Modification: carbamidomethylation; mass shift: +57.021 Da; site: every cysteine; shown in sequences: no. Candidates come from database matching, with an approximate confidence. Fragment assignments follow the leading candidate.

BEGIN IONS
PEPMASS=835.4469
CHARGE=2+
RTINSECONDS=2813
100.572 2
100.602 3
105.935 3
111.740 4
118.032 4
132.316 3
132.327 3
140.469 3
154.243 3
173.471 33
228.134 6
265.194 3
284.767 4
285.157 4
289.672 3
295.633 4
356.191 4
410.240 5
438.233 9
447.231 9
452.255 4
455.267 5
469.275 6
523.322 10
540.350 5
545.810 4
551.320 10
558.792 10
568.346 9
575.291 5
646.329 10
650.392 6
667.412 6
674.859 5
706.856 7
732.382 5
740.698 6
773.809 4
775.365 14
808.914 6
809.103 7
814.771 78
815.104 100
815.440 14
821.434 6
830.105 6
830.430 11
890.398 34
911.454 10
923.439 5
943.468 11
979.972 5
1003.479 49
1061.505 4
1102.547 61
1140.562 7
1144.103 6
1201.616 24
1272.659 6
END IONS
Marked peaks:
447.231: y4
575.291: y5 +Q
646.329: y6 +A
775.365: y7 +E
890.398: y8 +D
1003.479: y9 +I
1102.547: y10 +V
1201.616: y11 +V
1272.659: y12 +A
469.275: b5
568.346: b6 +V
667.412: b7 +V
452.255: b5-17
551.320: b6-17
650.392: b7-17
540.350: a6
285.157: internal NAV
Best candidate: GLLNAVVIDEAQTNGR
Confidence: 99%
Modified residues: none
Molecular formula: C70H120N22O25
Protein: Ornithine aminotransferase (car2, B6JVS7)
Location: 355-370
Neutral mass: 1668.879 Da
Order taken from the database: G1-N4, T13-R16

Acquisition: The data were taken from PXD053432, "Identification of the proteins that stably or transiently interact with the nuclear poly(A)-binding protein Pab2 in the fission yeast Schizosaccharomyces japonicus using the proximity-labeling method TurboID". The specimen is from Schizosaccharomyces japonicus. The proteins underwent trypsin digestion. MS/MS on Orbitrap Fusion, fragmentation by HCD.